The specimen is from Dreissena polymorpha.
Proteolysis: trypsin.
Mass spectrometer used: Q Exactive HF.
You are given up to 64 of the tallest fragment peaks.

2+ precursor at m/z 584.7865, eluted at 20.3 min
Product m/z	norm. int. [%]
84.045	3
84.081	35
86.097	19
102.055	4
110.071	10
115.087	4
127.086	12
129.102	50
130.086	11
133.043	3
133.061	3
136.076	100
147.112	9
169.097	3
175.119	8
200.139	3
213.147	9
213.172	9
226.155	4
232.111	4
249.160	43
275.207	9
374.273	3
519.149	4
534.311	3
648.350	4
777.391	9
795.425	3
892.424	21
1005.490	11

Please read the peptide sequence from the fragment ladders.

Precursor m/z = 584.7865, charge = 2+, neutral mass = 1167.558 Da.

Stepping through the y ions from the C-terminus, beginning from water plus a proton (19.018):
y1 147.112: +128.094 = K
y2 275.207: +128.095 = K
y3 374.273: +99.066 = V
y4 534.311: +160.038 = C(+57.02)
y5 648.350: +114.039 = N
y6 777.391: +129.041 = E
y7 892.424: +115.033 = D
y8 1005.490: +113.066 = L/I
Delta (MH+ - last y): 163.08 = Y

Match: YLDENC[+57.0215]VKK, calculated mass 1167.559 Da. Telling L from I takes more than these masses.

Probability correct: 99%
Assignments: 84.045 (Imm-E-H2O), 84.081 (Imm-K-NH3), 86.097 (Imm-L/I), 102.055 (Imm-E), 129.102 (y_1-H2O), 130.086 (y_1-NH3), 133.043 (Imm-C(cam)), 136.076 (Imm-Y), 147.112 (y_1), 249.160 (a_2), 275.207 (y_2), 374.273 (y_3), 519.149 (internal DENC[+57.0215]), 534.311 (y_4), 648.350 (y_5), 777.391 (y_6), 892.424 (y_7), 1005.490 (y_8)